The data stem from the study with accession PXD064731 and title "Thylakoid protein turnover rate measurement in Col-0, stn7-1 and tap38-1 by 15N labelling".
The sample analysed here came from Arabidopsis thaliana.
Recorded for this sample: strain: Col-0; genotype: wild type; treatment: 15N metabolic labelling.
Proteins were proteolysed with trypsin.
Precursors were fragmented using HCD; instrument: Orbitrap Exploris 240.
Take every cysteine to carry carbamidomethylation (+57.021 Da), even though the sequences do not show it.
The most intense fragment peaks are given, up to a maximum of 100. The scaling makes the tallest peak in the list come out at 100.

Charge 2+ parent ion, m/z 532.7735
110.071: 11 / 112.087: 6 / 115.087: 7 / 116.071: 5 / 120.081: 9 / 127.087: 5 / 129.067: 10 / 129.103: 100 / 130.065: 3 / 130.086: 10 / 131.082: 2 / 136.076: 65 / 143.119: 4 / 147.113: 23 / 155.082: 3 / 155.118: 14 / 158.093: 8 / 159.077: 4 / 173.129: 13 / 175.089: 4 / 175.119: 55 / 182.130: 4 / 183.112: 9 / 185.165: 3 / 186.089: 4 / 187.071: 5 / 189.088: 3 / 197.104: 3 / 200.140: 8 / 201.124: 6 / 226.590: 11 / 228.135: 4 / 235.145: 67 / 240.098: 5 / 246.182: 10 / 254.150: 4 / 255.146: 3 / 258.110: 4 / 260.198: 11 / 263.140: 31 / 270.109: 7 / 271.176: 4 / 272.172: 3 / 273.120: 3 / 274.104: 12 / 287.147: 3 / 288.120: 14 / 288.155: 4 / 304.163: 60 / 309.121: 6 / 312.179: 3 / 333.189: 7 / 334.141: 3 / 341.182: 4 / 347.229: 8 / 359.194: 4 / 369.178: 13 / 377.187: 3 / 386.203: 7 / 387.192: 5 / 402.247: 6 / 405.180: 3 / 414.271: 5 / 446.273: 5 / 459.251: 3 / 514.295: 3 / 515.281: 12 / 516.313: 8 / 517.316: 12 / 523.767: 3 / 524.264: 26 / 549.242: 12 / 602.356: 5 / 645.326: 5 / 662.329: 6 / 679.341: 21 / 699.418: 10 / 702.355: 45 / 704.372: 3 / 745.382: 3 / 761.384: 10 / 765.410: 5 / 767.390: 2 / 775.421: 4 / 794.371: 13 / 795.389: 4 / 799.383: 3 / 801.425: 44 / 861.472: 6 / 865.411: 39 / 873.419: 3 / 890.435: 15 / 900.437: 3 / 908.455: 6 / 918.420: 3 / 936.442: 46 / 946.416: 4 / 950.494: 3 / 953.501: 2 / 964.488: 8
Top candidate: KAADFLDER, confident
Cleavages seen: 6 of 8
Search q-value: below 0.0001
Neutral mass: 1063.532 Da
Residues whose order the peaks leave open: F5-D7
Ions assigned: 304.163 y2 | 175.119 y1 | 936.442 y8 | 865.411 y7 | 524.264 prec-NH3++ | 679.341 y5 | 890.435 b8 | 794.371 y6 | 369.178 b4-NH3 | 761.384 b7 | 120.081 immonium F | 183.112 b2-NH3 | 200.140 b2 | 158.093 y1-NH3 | 386.203 b4 | 112.087 immonium R-NH3 | 254.150 b3-NH3 | 258.110 int(AAD) | 182.130 b2-H2O | 271.176 b3 | 405.180 int(AADF) | 334.141 int(ADF) | 523.767 prec-H2O++ | 918.420 y8-H2O